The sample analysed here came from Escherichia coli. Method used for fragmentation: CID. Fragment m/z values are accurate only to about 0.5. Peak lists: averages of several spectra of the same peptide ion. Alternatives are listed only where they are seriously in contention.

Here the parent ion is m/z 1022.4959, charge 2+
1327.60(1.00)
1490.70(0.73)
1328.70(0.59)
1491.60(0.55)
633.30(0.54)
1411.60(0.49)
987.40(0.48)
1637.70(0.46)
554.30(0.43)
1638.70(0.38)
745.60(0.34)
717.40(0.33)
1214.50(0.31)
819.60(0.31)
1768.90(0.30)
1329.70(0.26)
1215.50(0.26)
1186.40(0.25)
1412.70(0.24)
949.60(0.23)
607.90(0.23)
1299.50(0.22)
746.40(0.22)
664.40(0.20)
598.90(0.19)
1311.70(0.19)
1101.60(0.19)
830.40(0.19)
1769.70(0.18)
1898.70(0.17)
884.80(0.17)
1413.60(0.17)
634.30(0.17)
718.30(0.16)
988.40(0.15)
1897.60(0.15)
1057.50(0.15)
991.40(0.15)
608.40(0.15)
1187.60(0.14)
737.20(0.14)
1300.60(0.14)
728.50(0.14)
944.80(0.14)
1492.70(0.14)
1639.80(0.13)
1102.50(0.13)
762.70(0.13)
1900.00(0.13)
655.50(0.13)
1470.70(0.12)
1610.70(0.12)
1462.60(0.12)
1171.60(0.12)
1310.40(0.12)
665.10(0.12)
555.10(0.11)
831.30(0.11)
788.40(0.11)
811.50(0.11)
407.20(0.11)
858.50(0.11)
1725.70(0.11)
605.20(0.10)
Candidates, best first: {"RYPSEPQENLLYFMEK": "99%"}
Theoretical neutral mass: 2042.9772 Da; Backbone bonds with an ion: 9 of 15; Organism: Escherichia coli
Identified fragments:
1327.60(1.00) [b11]
1490.70(0.73) [b12]
1328.70(0.59) [b11 13C]
1491.60(0.55) [b12 13C]
633.30(0.54) [b5]
1411.60(0.49) [y11]
987.40(0.48) [b8]
1637.70(0.46) [b13]
554.30(0.43) [y4]
1638.70(0.38) [b13 13C]
745.60(0.34) [n/a]
717.40(0.33) [y5]
1214.50(0.31) [b10]
819.60(0.31) [b13++]
1768.90(0.30) [b14]
1329.70(0.26) [n/a]
1215.50(0.26) [b10 13C]
1186.40(0.25) [y9]
1412.70(0.24) [y11 13C]
949.60(0.23) [b15++]
607.90(0.23) [b10++]
1299.50(0.22) [n/a]
746.40(0.22) [n/a]
664.40(0.20) [b11++]
598.90(0.19) [n/a]
1311.70(0.19) [n/a]
1101.60(0.19) [n/a]
830.40(0.19) [y6]
1769.70(0.18) [n/a]
1898.70(0.17) [n/a]
884.80(0.17) [n/a]
1413.60(0.17) [n/a]
634.30(0.17) [b5 13C]
718.30(0.16) [y5 13C]
988.40(0.15) [b8 13C]
1897.60(0.15) [n/a]
1057.50(0.15) [y8]
991.40(0.15) [n/a]
608.40(0.15) [n/a]
1187.60(0.14) [y9 13C]
737.20(0.14) [n/a]
1300.60(0.14) [n/a]
728.50(0.14) [n/a]
944.80(0.14) [n/a]
1492.70(0.14) [n/a]
1639.80(0.13) [n/a]
1102.50(0.13) [n/a]
762.70(0.13) [n/a]
1900.00(0.13) [n/a]
655.50(0.13) [n/a]
1470.70(0.12) [n/a]
1610.70(0.12) [y13-NH3]
1462.60(0.12) [n/a]
1171.60(0.12) [n/a]
1310.40(0.12) [n/a]
665.10(0.12) [n/a]
555.10(0.11) [n/a]
831.30(0.11) [y6 13C]
788.40(0.11) [n/a]
811.50(0.11) [n/a]
407.20(0.11) [y3]
858.50(0.11) [b7]
1725.70(0.11) [n/a]
605.20(0.10) [a5]